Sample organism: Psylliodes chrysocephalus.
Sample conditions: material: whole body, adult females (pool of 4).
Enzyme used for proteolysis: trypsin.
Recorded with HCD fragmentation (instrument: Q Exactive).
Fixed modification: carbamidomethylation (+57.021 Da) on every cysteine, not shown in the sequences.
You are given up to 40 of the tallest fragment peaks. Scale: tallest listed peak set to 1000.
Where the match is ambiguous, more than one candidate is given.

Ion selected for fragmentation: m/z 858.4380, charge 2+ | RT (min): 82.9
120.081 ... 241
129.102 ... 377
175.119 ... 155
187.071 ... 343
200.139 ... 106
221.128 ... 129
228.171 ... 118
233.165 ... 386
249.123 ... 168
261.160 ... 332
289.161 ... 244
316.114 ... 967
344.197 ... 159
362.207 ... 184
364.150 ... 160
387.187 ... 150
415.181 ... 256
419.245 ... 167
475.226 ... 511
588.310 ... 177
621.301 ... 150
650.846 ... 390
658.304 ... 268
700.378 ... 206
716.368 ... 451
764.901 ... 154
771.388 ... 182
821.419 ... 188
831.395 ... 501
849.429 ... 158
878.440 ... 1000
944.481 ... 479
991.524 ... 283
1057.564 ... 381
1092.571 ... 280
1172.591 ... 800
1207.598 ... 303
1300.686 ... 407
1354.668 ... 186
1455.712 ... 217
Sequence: LFTFDTIGSISDLMR, near certain, 99%
PTMs: none
Chemical formula: C77H122N18O24S
Theoretical neutral mass: 1714.8600 Da
Explained intensity: 38%
Bond coverage: 10 of 14
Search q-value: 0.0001
Protein match: Tyrosine--tRNA ligase (PSYICH_LOCUS1925, A0A9P0G705)
Taxon: Psylliodes chrysocephalus
Measured neutral mass: 1714.861 Da
Order not shown by the fragments: L1-F2, S9-I10, S11-D12, L13-M14
Interpreted peaks: Imm-F (120.08); y1 (175.12); a2 (233.17); b2 (261.16); b3-18 (344.20); b3 (362.21); int TFD (364.15); int DTIG (387.19); y3 (419.25); y5 (621.30); y7 (821.42); prec-18(2+) (849.43); y8 (878.44); y9 (991.52); y10 (1092.57); y11 (1207.60); y12 (1354.67); y13 (1455.71)